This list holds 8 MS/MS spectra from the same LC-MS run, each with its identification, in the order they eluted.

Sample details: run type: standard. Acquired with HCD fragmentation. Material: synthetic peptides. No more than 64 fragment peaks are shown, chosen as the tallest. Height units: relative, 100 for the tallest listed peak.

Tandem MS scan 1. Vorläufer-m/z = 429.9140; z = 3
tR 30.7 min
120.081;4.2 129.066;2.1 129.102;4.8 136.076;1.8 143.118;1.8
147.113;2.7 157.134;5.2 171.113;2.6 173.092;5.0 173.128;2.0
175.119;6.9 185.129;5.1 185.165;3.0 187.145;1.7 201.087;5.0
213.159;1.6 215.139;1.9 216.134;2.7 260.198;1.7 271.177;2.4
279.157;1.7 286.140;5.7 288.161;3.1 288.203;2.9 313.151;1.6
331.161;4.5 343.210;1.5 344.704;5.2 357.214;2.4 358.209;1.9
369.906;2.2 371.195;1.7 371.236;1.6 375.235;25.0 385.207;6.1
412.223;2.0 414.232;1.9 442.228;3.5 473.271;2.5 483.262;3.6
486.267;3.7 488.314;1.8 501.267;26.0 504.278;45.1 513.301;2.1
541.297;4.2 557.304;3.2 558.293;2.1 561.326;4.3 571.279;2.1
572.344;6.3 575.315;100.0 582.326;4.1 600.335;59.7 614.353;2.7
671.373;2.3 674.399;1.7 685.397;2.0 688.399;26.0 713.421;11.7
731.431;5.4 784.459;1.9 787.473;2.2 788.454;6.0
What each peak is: 175.119 is y1; 288.203 is y2; 375.235 is y3; 504.278 is y4; 575.315 is y5; 288.161 is y5++; 688.399 is y6; 344.704 is y6++; 787.473 is y7; 216.134 is b2; 331.161 is b3; 501.267 is b5; 600.335 is b6; 713.421 is b7; 357.214 is b7++; 784.459 is b8; 271.177 is y2-NH3; 358.209 is y3-NH3; 486.267 is y4-H2O; 558.293 is y5-NH3; 279.157 is y5-H2O++; 671.373 is y6-NH3; 313.151 is b3-H2O; 412.223 is b4-H2O; 483.262 is b5-H2O; 582.326 is b6-H2O; 473.271 is a5; 572.344 is a6; 143.118 is int. VA-CO; 157.134 is int. IA-CO; 171.113 is int. VA; 173.092 is int. AE-CO; 185.129 is int. IA; 185.165 is int. VI-CO; 201.087 is int. AE; 213.159 is int. VI; 286.140 is int. DVA; 385.207 is int. DVAV; 414.232 is int. KDVA
Shortlist:
  SKDVAVIAESIR (very strong, 99%)
Modifications: none | Calculated monoisotopic mass: 1286.7194 Da | Share of listed intensity explained: 85%

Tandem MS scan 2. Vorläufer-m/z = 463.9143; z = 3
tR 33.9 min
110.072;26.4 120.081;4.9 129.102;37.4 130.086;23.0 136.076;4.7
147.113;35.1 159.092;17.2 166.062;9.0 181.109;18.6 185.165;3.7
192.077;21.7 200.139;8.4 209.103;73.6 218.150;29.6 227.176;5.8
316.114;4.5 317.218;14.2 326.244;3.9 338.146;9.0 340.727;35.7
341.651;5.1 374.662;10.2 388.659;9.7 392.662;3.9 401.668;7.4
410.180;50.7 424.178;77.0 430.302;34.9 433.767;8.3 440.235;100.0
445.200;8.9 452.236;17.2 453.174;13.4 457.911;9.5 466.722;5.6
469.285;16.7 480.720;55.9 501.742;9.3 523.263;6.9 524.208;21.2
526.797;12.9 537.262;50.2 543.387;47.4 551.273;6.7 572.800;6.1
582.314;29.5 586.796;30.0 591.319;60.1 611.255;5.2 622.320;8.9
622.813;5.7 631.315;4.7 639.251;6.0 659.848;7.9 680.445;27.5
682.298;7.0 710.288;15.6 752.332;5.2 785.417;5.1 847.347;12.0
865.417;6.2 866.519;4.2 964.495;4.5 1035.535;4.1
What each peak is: 147.113 is y1; 218.150 is y2; 317.218 is y3; 430.302 is y4; 543.387 is y5; 680.445 is y6; 340.727 is y6++; 866.519 is y7; 433.767 is y7++; 469.285 is y8++; 526.797 is y9++; 591.319 is y10++; 659.848 is y11++; 440.235 is y11+++; 209.103 is b2; 338.146 is b3; 453.174 is b4; 524.208 is b5; 710.288 is b6; 847.347 is b7; 424.178 is b7++; 480.720 is b8++; 537.262 is b9++; 586.796 is b10++; 622.320 is b11++; 129.102 is y1-H2O; 130.086 is y1-NH3; 200.139 is y2-H2O; 582.314 is y10-H2O++; 181.109 is a2; 682.298 is a6; 457.911 is p-H2O+++; 227.176 is int. IL; 316.114 is int. EDA; 326.244 is int. ILV; 110.072 is imm(H); 159.092 is imm(W)
Shortlist:
  AHEDAWHILVAK (very strong, 99%)
Modifications: none | Calculated monoisotopic mass: 1388.7201 Da | Share of listed intensity explained: 81%

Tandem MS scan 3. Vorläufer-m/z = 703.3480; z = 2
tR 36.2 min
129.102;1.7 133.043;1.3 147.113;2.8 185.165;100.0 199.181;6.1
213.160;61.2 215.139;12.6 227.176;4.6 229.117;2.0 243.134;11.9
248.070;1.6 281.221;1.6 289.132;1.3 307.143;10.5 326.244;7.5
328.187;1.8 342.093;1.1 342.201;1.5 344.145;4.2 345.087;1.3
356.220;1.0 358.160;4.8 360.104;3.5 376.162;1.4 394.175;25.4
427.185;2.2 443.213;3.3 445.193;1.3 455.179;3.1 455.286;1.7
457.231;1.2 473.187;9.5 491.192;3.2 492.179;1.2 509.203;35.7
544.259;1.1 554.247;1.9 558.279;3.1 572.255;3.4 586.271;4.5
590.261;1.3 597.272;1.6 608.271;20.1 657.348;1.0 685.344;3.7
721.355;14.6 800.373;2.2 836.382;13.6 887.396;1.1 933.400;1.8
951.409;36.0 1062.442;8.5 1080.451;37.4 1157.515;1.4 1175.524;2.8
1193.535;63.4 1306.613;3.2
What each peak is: 147.113 is y1; 307.143 is y2; 394.175 is y3; 509.203 is y4; 608.271 is y5; 721.355 is y6; 836.382 is y7; 951.409 is y8; 1080.451 is y9; 1193.535 is y10; 597.272 is y10++; 1306.613 is y11; 213.160 is b2; 326.244 is b3; 455.286 is b4; 685.344 is b6; 129.102 is y1-H2O; 289.132 is y2-H2O; 376.162 is y3-H2O; 491.192 is y4-H2O; 492.179 is y4-NH3; 590.261 is y5-H2O; 933.400 is y8-H2O; 1062.442 is y9-H2O; 1175.524 is y10-H2O; 185.165 is a2; 657.348 is a6; 199.181 is int. IL-CO; 215.139 is int. LE-CO; 227.176 is int. IL; 229.117 is int. DL; 243.134 is int. LE; 248.070 is int. SC(cam); 328.187 is int. DLV; 342.093 is int. EDD-H2O; 344.145 is int. DDL; 356.220 is int. ILE; 358.160 is int. LED; 360.104 is int. EDD; 443.213 is int. DDLV; 473.187 is int. LEDD; 133.043 is imm(C(cam))
Shortlist:
  VILEDDLVDSC(cam)K (very strong, 99%)
Modifications: carbamidomethylation on C11 | Calculated monoisotopic mass: 1404.6806 Da | Share of listed intensity explained: 95%

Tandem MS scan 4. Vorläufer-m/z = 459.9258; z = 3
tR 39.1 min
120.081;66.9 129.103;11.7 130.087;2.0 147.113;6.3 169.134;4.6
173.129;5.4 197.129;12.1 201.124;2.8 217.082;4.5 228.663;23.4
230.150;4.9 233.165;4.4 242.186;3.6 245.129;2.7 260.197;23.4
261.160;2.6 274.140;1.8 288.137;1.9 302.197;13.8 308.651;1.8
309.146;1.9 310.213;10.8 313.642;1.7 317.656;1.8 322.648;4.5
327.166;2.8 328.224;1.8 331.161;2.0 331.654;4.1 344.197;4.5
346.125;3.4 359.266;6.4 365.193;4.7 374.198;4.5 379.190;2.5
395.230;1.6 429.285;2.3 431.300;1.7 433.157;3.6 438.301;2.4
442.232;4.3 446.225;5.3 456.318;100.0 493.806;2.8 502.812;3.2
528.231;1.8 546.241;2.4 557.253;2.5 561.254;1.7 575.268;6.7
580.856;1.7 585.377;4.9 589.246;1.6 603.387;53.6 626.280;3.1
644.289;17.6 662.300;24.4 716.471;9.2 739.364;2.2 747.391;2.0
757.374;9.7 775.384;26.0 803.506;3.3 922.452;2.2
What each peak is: 147.113 is y1; 260.197 is y2; 359.266 is y3; 456.318 is y4; 228.663 is y4++; 603.387 is y5; 302.197 is y5++; 716.471 is y6; 803.506 is y7; 230.150 is b2; 446.225 is b4; 575.268 is b5; 288.137 is b5++; 662.300 is b6; 331.654 is b6++; 775.384 is b7; 922.452 is b8; 129.103 is y1-H2O; 130.087 is y1-NH3; 242.186 is y2-H2O; 557.253 is b5-H2O; 644.289 is b6-H2O; 322.648 is b6-H2O++; 757.374 is b7-H2O; 379.190 is b7-H2O++; 747.391 is a7; 169.134 is int. PV-CO; 173.129 is int. SL-CO; 197.129 is int. PV; 201.124 is int. SL; 217.082 is int. TD; 233.165 is int. LF-CO; 245.129 is int. FP; 261.160 is int. LF; 310.213 is int. PVL; 344.197 is int. FPV; 346.125 is int. TDE; 433.157 is int. TDES; 120.081 is imm(F)
Shortlist:
  TKTDESLFPVLK (very strong, 99%)
Modifications: none | Calculated monoisotopic mass: 1376.7551 Da | Share of listed intensity explained: 89%

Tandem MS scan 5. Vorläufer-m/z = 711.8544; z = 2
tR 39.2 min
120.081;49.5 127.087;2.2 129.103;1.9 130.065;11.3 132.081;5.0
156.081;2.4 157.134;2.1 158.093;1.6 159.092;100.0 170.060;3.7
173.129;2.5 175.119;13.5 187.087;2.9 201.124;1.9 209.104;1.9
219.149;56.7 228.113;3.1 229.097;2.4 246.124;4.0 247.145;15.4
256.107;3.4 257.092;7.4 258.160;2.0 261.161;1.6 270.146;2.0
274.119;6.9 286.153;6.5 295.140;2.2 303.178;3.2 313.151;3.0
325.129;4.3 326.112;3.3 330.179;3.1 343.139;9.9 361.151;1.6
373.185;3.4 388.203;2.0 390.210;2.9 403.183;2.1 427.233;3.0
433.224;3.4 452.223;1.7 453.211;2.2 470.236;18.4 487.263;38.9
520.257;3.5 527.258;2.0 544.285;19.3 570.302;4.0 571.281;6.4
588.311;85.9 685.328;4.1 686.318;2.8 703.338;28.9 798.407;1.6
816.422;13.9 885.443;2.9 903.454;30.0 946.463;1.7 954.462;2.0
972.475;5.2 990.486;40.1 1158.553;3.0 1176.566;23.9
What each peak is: 175.119 is y1; 303.178 is y2; 390.210 is y3; 487.263 is y4; 588.311 is y5; 703.338 is y6; 816.422 is y7; 903.454 is y8; 990.486 is y9; 1176.566 is y10; 247.145 is b2; 433.224 is b3; 520.257 is b4; 158.093 is y1-NH3; 286.153 is y2-NH3; 373.185 is y3-NH3; 470.236 is y4-NH3; 570.302 is y5-H2O; 571.281 is y5-NH3; 685.328 is y6-H2O; 686.318 is y6-NH3; 798.407 is y7-H2O; 885.443 is y8-H2O; 972.475 is y9-H2O; 1158.553 is y10-H2O; 219.149 is a2; 173.129 is int. SL-CO; 201.124 is int. SL; 246.124 is int. WS-CO; 256.107 is int. WS-H2O; 274.119 is int. WS; 295.140 is int. PSQ-H2O; 313.151 is int. PSQ; 343.139 is int. WSS-H2O; 361.151 is int. WSS; 403.183 is int. SSLD; 120.081 is imm(F); 159.092 is imm(W)
Shortlist:
  FVWSSLDTPSQR (very strong, 99%)
Modifications: none | Calculated monoisotopic mass: 1421.6939 Da | Share of listed intensity explained: 86%

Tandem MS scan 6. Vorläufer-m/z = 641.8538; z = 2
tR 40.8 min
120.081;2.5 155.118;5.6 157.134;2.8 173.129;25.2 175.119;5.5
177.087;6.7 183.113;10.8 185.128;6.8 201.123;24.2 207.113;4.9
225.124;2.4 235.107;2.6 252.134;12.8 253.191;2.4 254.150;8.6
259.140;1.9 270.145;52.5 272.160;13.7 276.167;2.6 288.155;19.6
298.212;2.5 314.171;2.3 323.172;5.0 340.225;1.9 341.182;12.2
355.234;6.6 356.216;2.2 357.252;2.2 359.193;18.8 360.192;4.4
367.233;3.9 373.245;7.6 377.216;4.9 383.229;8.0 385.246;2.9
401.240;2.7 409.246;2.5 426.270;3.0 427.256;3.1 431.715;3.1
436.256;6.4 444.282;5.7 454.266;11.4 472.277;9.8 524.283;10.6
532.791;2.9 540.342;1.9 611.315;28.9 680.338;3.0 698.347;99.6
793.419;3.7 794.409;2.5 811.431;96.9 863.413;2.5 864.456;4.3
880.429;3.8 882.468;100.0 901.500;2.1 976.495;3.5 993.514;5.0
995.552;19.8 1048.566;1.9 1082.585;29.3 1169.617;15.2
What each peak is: 175.119 is y1; 276.167 is y2; 377.216 is y3; 524.283 is y4; 611.315 is y5; 698.347 is y6; 811.431 is y7; 882.468 is y8; 995.552 is y9; 1082.585 is y10; 1169.617 is y11; 201.123 is b2; 288.155 is b3; 401.240 is b4; 472.277 is b5; 259.140 is y2-NH3; 360.192 is y3-NH3; 680.338 is y6-H2O; 793.419 is y7-H2O; 794.409 is y7-NH3; 864.456 is y8-H2O; 532.791 is y10-H2O++; 183.113 is b2-H2O; 270.145 is b3-H2O; 383.229 is b4-H2O; 454.266 is b5-H2O; 173.129 is a2; 373.245 is a4; 444.282 is a5; 157.134 is int. LA-CO; 185.128 is int. LA; 207.113 is int. SF-CO; 235.107 is int. SF; 254.150 is int. SLA-H2O; 272.160 is int. SLA; 298.212 is int. LAL; 359.193 is int. SSLA; 385.246 is int. SLAL; 120.081 is imm(F)
Shortlist:
  LSSLALSSFTTR (very strong, 99%)
Modifications: none | Calculated monoisotopic mass: 1281.6929 Da | Share of listed intensity explained: 87%

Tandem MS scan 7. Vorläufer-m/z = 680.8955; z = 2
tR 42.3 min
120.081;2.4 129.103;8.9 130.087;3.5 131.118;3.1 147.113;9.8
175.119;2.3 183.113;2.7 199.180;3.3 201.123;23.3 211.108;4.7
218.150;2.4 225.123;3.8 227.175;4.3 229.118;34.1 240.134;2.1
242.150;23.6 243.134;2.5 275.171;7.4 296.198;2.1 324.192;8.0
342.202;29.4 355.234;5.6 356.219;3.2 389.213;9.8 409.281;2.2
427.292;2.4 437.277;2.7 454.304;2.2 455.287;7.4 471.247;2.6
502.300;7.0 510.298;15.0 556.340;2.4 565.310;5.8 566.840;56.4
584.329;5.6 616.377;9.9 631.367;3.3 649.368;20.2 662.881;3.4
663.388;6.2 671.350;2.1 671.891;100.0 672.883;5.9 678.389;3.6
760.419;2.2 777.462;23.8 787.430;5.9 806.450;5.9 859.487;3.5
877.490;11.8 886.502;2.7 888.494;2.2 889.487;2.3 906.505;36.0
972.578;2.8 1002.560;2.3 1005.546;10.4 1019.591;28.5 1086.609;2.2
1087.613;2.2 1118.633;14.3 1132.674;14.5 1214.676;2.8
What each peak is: 147.113 is y1; 218.150 is y2; 275.171 is y3; 389.213 is y4; 502.300 is y5; 649.368 is y6; 777.462 is y7; 906.505 is y8; 1019.591 is y9; 510.298 is y9++; 1132.674 is y10; 566.840 is y10++; 616.377 is y11++; 229.118 is b2; 342.202 is b3; 455.287 is b4; 584.329 is b5; 859.487 is b7; 972.578 is b8; 1214.676 is b11; 129.103 is y1-H2O; 130.087 is y1-NH3; 888.494 is y8-H2O; 1002.560 is y9-NH3; 211.108 is b2-H2O; 324.192 is b3-H2O; 437.277 is b4-H2O; 201.123 is a2; 427.292 is a4; 671.891 is p-H2O++; 199.180 is int. LL-CO; 225.123 is int. LE-H2O; 227.175 is int. LL; 243.134 is int. LE; 356.219 is int. LLE; 120.081 is imm(F)
Shortlist:
  EVLLEKFINGAK (very strong, 99%)
Modifications: none | Calculated monoisotopic mass: 1359.7762 Da | Share of listed intensity explained: 78%

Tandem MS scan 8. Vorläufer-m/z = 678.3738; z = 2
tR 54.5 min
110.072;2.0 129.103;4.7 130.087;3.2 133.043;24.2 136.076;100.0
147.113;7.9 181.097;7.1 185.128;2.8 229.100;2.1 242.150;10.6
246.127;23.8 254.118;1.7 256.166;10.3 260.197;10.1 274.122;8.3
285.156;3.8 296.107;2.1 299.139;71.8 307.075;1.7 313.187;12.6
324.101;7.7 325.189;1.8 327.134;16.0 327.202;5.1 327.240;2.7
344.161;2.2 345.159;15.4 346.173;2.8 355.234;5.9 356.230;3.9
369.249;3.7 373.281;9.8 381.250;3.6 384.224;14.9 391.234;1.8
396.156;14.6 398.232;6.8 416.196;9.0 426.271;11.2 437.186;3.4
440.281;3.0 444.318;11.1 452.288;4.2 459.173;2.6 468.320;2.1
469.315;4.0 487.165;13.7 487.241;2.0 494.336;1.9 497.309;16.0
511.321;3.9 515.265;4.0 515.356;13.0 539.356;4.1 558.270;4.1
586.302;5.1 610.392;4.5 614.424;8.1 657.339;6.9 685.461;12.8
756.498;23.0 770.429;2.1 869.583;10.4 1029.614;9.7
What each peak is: 147.113 is y1; 260.197 is y2; 373.281 is y3; 444.318 is y4; 515.356 is y5; 614.424 is y6; 685.461 is y7; 756.498 is y8; 869.583 is y9; 1029.614 is y10; 327.134 is b2; 487.165 is b3; 129.103 is y1-H2O; 130.087 is y1-NH3; 299.139 is a2; 459.173 is a3; 185.128 is int. LA; 242.150 is int. AAV; 246.127 is int. C(cam)L-CO; 256.166 is int. LAA; 274.122 is int. C(cam)L; 296.107 is int. YC(cam)-CO; 313.187 is int. AAVA; 324.101 is int. YC(cam); 345.159 is int. C(cam)LA; 355.234 is int. LAAV; 369.249 is int. AALL; 416.196 is int. C(cam)LAA; 437.186 is int. YC(cam)L; 133.043 is imm(C(cam)); 136.076 is imm(Y)
Shortlist:
  YYC(cam)LAAVAALLK (very strong, 99%)
Modifications: carbamidomethylation on C3 | Calculated monoisotopic mass: 1354.7319 Da | Share of listed intensity explained: 75%